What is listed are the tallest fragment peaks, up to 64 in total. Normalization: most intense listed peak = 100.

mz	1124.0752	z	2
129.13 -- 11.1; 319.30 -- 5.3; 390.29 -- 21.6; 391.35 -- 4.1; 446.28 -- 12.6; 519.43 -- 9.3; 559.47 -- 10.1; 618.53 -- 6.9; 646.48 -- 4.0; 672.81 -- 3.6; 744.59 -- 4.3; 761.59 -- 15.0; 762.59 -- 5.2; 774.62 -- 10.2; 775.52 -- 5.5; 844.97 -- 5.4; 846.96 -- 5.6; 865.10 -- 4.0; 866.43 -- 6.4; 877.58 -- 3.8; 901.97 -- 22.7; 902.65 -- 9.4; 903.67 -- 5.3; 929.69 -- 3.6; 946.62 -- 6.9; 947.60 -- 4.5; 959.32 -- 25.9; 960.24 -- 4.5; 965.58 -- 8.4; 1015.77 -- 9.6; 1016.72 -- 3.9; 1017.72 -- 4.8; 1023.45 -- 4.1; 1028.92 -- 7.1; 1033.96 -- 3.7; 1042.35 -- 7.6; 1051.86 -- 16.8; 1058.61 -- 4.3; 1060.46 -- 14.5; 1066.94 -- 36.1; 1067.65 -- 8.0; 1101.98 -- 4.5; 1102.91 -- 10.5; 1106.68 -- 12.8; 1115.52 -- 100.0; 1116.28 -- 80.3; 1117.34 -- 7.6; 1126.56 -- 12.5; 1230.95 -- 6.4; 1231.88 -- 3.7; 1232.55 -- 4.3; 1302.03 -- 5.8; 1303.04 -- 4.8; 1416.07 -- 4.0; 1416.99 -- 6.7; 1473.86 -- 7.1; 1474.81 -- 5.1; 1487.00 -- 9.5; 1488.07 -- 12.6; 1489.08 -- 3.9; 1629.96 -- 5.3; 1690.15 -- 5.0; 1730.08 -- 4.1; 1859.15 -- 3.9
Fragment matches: 129.13: y1-H2O, 319.30: y3, 390.29: y4, 391.35: y4 iso1, 446.28: b4, 519.43: y5, 559.47: b5, 618.53: y6, 646.48: b6, 761.59: b7, 762.59: b7 iso1, 774.62: y8, 775.52: y8 iso1, 865.10: b17 2+, 901.97: y18 2+, 902.65: y9, 903.67: y9 iso1, 946.62: b9, 947.60: b9 iso1, 959.32: y19 2+, 1015.77: y10, 1016.72: y10 iso1, 1017.72: b10, 1066.94: y21 2+, 1115.52: p-H2O 2+, 1230.95: y12, 1231.88: y12 iso1, 1232.55: b12, 1302.03: y13, 1303.04: y13 iso1, 1416.07: y14, 1473.86: b14, 1474.81: b14 iso1, 1487.00: y15, 1629.96: b16
Peptide: DSKDLSDANANTLKGVVEATAK [0.99]
Chemical formula: C93H159N27O37
Calculated mass: 2246.1390 Da
Mass error: -1.4 ppm
Share of listed intensity explained: 60%
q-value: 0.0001
Organism: Methylorubrum extorquens
Residues the ladder does not order: S2-K3, N11-T12, G15-V16, T20-K22

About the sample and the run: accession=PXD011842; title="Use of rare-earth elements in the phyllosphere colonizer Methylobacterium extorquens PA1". Sample: Methylorubrum extorquens PA1. Sample details: strain: PA1; material: bacterial cells. Digestion: trypsin. Spectra were acquired by HCD fragmentation; the instrument was Orbitrap Fusion. Expect fragment mass errors of up to 0.5 m/z.